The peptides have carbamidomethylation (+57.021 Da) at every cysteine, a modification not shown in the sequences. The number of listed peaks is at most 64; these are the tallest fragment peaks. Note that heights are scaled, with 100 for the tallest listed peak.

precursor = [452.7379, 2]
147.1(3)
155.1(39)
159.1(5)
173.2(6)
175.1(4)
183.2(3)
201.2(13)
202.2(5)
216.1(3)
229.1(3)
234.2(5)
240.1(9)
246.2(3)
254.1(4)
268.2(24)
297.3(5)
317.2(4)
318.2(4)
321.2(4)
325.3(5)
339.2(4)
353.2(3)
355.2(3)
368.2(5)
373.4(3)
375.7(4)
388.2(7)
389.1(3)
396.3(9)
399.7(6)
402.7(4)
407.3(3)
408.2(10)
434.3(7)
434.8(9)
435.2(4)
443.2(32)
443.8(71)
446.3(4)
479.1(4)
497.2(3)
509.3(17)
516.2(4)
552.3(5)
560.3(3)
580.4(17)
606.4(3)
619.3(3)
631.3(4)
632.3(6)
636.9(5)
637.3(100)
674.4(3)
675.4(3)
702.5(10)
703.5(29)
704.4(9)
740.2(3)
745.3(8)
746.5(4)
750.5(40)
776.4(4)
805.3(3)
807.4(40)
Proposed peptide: PGIGATSSSK
Probability: 0.99
Modified residues: none; Chemical formula: C37H65N11O15; Monoisotopic mass: 903.4662 Da; Error: -5.4 ppm; Cleavages seen: 9 of 9; Organism: Prymnesium parvum; Order taken from the database: none
Interpreted peaks:
mz,ion
147.1,y1
234.2,y2
321.2,y3
408.2,y4
509.3,y5
580.4,y6
637.3,y7
750.5,y8
807.4,y9
155.1,b2
268.2,b3
325.3,b4
396.3,b5
497.2,b6
216.1,y2-H2O
619.3,y7-H2O
240.1,a3
297.3,a4
443.8,precursor-H2O²⁺

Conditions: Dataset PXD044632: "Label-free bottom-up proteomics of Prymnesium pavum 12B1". Sample organism: Prymnesium parvum. Conditions of this sample: strain: 12B1; material: lyophilized cell pellet; extract: tryptic peptides (urea/SDS lysate). The enzyme used for digestion was trypsin. Peptides were fragmented with CID and the spectra were recorded on Orbitrap Fusion. The fragment scans are low resolution (about ±0.5 m/z).